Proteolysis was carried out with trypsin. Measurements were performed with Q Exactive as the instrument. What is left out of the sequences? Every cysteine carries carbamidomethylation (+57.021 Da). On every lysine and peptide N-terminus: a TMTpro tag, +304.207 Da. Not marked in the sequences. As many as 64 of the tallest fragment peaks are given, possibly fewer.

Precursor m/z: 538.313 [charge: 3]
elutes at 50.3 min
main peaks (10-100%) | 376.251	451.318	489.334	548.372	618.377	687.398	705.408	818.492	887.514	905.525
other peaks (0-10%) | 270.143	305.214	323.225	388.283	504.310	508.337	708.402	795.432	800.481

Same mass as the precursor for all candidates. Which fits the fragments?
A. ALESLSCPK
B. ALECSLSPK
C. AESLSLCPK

Best fit: A
The number of matched b and y ions is 10 for A, 5 for B and 6 for C.

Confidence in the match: 99%
Peak identities: {"y2+": 548.372, "b4+": 705.408, "b4-H2O+": 687.398, "b3+": 618.377, "b6-H2O+": 887.514, "y1+": 451.318, "b1+": 376.251, "b6+": 905.525, "b2+": 489.334, "b5+": 818.492, "y3+": 708.402, "y4+": 795.432, "whole tag": 305.214, "b5-H2O+": 800.481}